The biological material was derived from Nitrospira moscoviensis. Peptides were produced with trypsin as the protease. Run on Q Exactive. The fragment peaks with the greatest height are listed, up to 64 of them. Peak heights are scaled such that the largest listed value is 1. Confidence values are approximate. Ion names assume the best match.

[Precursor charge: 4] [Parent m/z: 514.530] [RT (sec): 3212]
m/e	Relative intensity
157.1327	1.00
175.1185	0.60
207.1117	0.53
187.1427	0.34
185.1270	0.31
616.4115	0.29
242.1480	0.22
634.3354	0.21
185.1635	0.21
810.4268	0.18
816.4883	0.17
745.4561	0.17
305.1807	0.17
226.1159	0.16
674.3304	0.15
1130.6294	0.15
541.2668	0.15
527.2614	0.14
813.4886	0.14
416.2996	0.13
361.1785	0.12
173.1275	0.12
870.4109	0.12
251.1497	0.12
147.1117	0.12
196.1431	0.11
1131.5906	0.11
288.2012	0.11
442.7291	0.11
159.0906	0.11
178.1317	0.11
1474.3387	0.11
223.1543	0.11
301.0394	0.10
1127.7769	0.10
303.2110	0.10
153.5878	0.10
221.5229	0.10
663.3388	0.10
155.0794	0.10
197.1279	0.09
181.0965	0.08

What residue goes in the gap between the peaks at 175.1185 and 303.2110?
A gap of 128.0925 fits lysine (K), residue mass 128.0950.

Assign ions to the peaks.
175.1185 is y1 +R | 303.2110 is y2 +K | 416.2996 is y3 +L | 616.4115 is y5 +SI | 745.4561 is y6 +E | 816.4883 is y7 +A | 1130.6294 is y10 +DQA | 634.3354 is y11^2 +H | 185.1270 is b2 +AI | 810.4268 is y14-NH3^2 | 157.1327 is a2 | 223.1543 is internal-LH-CO | 242.1480 is internal-QL | 251.1497 is internal-LH

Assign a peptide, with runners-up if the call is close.
AIAYQQLHDQAAESILKR (prob. 0.99)

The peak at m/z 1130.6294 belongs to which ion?
You are looking at y10 at m/z 1130.6294, which corresponds to the last 10 residues (DQAAESILKR), charge 1+.

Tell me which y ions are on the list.
y1, y2, y3, y5, y6, y7, y10 and y11.

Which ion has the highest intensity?
It is a2 at m/z 157.1327: the first 2 residues (AI), charge 1+, minus CO.